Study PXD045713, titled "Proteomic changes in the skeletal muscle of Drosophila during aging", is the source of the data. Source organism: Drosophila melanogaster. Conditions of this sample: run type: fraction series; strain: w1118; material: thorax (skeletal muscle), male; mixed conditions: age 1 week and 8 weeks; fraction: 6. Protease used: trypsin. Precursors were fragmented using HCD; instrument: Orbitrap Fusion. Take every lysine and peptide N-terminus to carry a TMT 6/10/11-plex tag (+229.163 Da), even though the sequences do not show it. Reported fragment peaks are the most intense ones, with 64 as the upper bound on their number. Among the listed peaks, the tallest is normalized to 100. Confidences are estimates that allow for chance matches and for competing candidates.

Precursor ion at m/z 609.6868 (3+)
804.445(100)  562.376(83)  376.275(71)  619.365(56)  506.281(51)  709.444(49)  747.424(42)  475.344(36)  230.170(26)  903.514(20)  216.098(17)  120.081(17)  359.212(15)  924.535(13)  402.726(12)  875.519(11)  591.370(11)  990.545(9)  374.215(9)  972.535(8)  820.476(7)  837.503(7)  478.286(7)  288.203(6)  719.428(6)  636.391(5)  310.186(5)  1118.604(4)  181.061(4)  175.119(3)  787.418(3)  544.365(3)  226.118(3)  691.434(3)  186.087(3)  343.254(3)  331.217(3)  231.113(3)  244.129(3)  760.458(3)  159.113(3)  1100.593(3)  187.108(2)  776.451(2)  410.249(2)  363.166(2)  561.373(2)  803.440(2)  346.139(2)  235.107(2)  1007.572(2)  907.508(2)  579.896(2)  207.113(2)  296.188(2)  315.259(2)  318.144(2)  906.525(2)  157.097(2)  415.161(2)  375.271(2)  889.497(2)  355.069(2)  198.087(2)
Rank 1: EFIQGVSQFSVK
Match probability: 0.99
Modifications: only the fixed ones
Molecular formula: C79[13C]8H137N17[15N]2O23
Error: +2.3 ppm
Bond coverage: 11 of 11
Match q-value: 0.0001
Protein match: Calcineurin subunit B type 2 (CanB2, Q24214)
Observed mass: 1826.039 Da
What each peak is:
y1 +K: 376.28
y2 +V: 475.34
y3 +S: 562.38
y4 +F: 709.44
y5 +Q: 837.50
y6 +S: 924.54
b1 +E: 359.21
b2 +F: 506.28
b3 +I: 619.37
b4 +Q: 747.42
b5 +G: 804.45
b6 +V: 903.51
b7 +S: 990.55
b8 +Q: 1118.60
y3-H2O: 544.37
y4-H2O: 691.43
y5-NH3: 820.48
y5-H2O^2: 410.25
y6-H2O: 906.53
y6-NH3: 907.51
b5-NH3: 787.42
b7-H2O: 972.54
b8-H2O: 1100.59
a1: 331.22
a2: 478.29
a3: 591.37
a4: 719.43
a5: 776.45
a6: 875.52
internal GV: 157.10
internal VS-CO: 159.11
internal QG: 186.09
internal VS: 187.11
internal SQ-H2O: 198.09
internal FS-CO: 207.11
internal SQ: 216.10
internal GVS-H2O: 226.12
internal FS: 235.11
internal GVS: 244.13
internal SQF: 363.17
imm(F): 120.08
tag ion: 230.17